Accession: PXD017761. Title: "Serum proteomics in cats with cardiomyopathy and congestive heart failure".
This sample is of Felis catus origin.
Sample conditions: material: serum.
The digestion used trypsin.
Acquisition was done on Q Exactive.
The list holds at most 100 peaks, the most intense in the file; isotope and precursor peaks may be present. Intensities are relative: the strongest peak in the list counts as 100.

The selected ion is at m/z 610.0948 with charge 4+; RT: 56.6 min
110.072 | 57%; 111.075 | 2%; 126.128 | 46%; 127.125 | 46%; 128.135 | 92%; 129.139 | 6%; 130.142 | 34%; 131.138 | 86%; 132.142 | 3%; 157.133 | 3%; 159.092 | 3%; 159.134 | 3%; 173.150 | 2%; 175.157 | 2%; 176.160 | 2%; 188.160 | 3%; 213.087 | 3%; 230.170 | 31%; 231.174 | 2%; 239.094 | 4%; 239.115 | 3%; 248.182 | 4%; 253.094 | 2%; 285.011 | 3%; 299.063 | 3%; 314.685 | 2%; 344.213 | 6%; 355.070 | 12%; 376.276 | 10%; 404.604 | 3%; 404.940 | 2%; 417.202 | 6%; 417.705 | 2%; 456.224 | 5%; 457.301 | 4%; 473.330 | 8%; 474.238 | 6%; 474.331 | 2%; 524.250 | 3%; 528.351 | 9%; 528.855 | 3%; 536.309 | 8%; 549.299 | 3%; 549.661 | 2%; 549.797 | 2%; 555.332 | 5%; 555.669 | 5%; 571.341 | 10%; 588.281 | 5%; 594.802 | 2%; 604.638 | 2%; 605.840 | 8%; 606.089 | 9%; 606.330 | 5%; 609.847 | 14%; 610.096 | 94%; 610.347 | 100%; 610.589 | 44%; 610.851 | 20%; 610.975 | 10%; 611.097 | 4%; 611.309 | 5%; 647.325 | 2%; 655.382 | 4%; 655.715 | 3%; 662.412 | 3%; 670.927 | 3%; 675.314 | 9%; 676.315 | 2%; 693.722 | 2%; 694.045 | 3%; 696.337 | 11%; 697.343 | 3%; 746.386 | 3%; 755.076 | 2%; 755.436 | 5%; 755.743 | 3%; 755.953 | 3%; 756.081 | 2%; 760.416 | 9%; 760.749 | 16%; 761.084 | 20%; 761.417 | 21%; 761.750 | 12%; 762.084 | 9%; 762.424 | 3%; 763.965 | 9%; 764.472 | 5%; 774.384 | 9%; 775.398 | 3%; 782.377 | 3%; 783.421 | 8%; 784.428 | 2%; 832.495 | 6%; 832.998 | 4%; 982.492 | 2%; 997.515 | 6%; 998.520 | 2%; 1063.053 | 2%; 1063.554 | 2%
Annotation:
* 376.276 = y(1)+ +K[+229.1629]
* 473.330 = y(2)+ +P
* 528.351 = y(5)++ +PQK[+229.1629]
* 404.604 = y(6)+++ +R
* 670.927 = y(7)++ +E
* 763.965 = y(8)++ +W
* 832.495 = y(9)++ +H
* 555.332 = y(9)+++
* 655.382 = y(12)+++ +NSV
* 693.722 = y(13)+++ +D
* 474.238 = b(2)+ +[+229.1629]-ED
* 588.281 = b(3)+ +N
* 675.314 = b(4)+ +S
* 774.384 = b(5)+ +V
* 456.224 = b(6)++ +H
* 662.412 = y(7)-NH3++
* 647.325 = a(4)+
* 746.386 = a(5)+
* 605.840 = prec-NH3++++
* 610.096 = prec++++
* 110.072 = immonium H
* 159.092 = immonium W
* 230.170 = tag ion
* 126.128 = reporter
* 127.125 = reporter
* 128.135 = reporter
* 129.139 = reporter
* 130.142 = reporter
* 131.138 = reporter
* 111.075 = immonium H iso1
* 132.142 = reporter iso1
* 231.174 = tag ion iso1
* 404.940 = y(6)+++ iso1
* 474.331 = y(2)+ iso1
* 528.855 = y(5)++ iso1
* 555.669 = y(9)+++ iso1
* 606.089 = prec-NH3++++ iso1
* 610.347 = prec++++ iso1
* 655.715 = y(12)+++ iso1
* 676.315 = b(4)+ iso1
* 764.472 = y(8)++ iso1
* 832.998 = y(9)++ iso1
Proposed peptides:
* [+229.1629]-EDNSVHWERPQK[+229.1629]PK[+229.1629] (99%)
Calculated mass: 2436.3482 Da
Bond coverage: 11 of 13
Neutral mass: 2436.350 Da
Order not fixed by the main ion series: P10-K12
Further peaks fit a co-eluting peptide: [+229.1629]-NINPDVDHC[+57.0215]C[+57.0215]K[+229.1629], charge 3, m/z 610.64; its peaks: b(2)+ 457.301, y(2)+ 536.309, b(3)+ 571.341, y(3)+ 696.337, b(5)+ 783.421, b(7)+ 997.515